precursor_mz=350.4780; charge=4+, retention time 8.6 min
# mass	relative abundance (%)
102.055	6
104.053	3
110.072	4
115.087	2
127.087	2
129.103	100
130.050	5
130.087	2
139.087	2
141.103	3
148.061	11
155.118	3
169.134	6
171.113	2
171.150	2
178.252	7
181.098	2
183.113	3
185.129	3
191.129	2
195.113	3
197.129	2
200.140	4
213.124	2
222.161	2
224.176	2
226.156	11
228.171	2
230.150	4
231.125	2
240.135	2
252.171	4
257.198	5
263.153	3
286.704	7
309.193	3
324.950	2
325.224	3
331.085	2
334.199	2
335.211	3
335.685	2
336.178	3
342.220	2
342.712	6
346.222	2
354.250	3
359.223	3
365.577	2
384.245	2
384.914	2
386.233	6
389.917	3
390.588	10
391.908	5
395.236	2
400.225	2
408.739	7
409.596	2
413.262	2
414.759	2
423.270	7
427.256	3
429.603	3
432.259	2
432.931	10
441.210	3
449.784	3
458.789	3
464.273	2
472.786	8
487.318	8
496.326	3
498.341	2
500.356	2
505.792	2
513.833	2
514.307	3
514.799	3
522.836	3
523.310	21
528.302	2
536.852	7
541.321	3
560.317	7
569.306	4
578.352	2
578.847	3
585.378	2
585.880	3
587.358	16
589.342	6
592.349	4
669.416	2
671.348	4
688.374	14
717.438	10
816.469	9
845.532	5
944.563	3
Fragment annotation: 213.124 (b2-NH3+), 230.150 (b2+), 309.193 (b3-H2O+), 346.222 (parent-NH3++++), 359.223 (y7++), 390.588 (y11+++), 414.759 (y8-NH3++), 423.270 (y8++), 487.318 (y9++), 536.852 (y10++), 585.378 (y11++), 585.880 (y11++ isotope), 589.342 (y6+), 717.438 (y7+), 845.532 (y8+)
Assignment: KTPVKKKARKSAG [90%]
Mods: none; Elemental formula: C61H115N21O16; Theoretical neutral mass: 1397.8831 Da; Cleavages seen: 6 of 12; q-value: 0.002; Protein: Histone H1.4 (H1-4, P10412); Residues: 17-29; Taxon: Homo sapiens; Observed mass: 1397.883 Da; Residues whose order the peaks leave open: K1-T2, A8-G13

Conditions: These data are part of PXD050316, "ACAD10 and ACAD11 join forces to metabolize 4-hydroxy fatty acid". Organism of origin: Homo sapiens. Experimental condition: material: cell lysate affinity pull-down; extract: anti-HA pull-down. enzyme=Glu-C. The fragmentation method was HCD, and the measurements were made on Orbitrap Fusion Lumos.